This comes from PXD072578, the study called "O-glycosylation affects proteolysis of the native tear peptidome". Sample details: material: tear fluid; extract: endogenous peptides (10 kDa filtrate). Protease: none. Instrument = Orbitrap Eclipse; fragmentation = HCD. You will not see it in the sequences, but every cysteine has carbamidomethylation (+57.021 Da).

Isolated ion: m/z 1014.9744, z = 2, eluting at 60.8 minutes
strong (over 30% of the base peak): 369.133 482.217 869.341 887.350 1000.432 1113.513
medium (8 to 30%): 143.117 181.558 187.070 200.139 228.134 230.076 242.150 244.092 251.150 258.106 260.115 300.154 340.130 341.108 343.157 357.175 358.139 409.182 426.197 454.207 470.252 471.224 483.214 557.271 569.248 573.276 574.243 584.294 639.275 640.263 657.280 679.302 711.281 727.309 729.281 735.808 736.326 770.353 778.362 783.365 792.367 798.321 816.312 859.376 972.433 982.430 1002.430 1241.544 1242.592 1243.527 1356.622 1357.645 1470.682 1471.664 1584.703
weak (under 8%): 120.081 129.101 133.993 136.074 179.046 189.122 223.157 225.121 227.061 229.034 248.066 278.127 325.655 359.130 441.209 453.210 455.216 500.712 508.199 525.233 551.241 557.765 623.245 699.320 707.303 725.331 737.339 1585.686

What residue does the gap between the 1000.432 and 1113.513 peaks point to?
The spacing comes out at 113.081. That corresponds to leucine or isoleucine (L/I), residue mass 113.084.

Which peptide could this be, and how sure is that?
1) ACHLSCSALLQDNIADAVA 99%

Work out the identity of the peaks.
187.070 -> internal-AD, 189.122 -> y2, 200.139 -> internal-NI-CO, 223.157 -> internal-HL-CO, 228.134 -> internal-NI, 230.076 -> internal-DN, 242.150 -> y3-H2O, 244.092 -> internal-QD, 251.150 -> internal-HL, 258.106 -> internal-ADA, 300.154 -> internal-IAD, 357.175 -> y4-H2O, 369.133 -> b3, 482.217 -> b4, 500.712 -> b9++, 551.241 -> b5-H2O, 557.271 -> b10++, 569.248 -> b5, 711.281 -> b6-H2O, 727.309 -> b13-NH3++, 729.281 -> b6, 783.365 -> b14-H2O++, 792.367 -> b14++, 816.312 -> b7, 869.341 -> b8-H2O, 887.350 -> b8, 972.433 -> a9, 982.430 -> b9-H2O, 1000.432 -> b9, 1113.513 -> b10, 1356.622 -> b12

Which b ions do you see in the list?
b3, b4, b5, b6, b7, b8, b9, b10, b12 and b14.

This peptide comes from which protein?
Lysozyme C (LYZ, P61626), residues 94 to 112.

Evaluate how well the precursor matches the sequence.
The calculated m/z is 1014.9775, so the error is -3.1 ppm.